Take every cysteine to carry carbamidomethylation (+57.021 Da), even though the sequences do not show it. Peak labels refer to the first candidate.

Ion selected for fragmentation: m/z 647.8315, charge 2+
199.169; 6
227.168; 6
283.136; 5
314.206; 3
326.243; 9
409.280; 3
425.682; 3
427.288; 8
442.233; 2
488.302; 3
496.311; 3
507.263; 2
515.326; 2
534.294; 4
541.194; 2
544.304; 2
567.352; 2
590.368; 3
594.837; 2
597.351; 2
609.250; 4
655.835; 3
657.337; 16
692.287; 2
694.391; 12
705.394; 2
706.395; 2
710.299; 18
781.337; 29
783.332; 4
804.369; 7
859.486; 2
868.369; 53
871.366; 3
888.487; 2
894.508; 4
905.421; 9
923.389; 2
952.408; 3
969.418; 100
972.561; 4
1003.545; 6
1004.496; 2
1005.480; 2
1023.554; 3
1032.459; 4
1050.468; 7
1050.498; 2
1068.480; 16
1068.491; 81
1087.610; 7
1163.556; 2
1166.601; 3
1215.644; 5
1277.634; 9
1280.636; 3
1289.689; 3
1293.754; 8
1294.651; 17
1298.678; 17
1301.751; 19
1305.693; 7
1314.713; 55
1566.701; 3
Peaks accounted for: {"609.250": "y5", "710.299": "y6 +T", "781.337": "y7 +A", "868.369": "y8 +S", "969.418": "y9 +T", "1068.491": "y10 +V", "326.243": "b3 +LIV", "427.288": "b4 +T", "692.287": "y6-H2O", "804.369": "y8-CH4SO", "425.682": "y8-H2O^2+", "905.421": "y9-CH4SO", "1050.468": "y10-H2O", "1163.556": "y11-H2O", "409.280": "b4-H2O", "496.311": "b5-H2O", "567.352": "b6-H2O", "1294.651": "precursor", "314.206": "int(IVT)"}
Sequence: LIVTSATM(+15.99)DAEK [99%]
Precursor mass error: -0.1 ppm
Bond coverage: 6 of 11
Residues the ladder does not order: M8-K12

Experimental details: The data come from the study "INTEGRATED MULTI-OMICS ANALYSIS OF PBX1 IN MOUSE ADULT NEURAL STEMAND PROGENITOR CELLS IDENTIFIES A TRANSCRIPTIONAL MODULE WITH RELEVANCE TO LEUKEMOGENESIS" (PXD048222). The sample material stems from Mus musculus. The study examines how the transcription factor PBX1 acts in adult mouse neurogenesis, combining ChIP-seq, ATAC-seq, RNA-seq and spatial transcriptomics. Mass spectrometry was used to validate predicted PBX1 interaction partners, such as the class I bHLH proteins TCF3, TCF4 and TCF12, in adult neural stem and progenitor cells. The peptides result from digestion with trypsin. The peptides were measured on timsTOF Pro 2. Note that fragments of known charge are reported as if singly charged.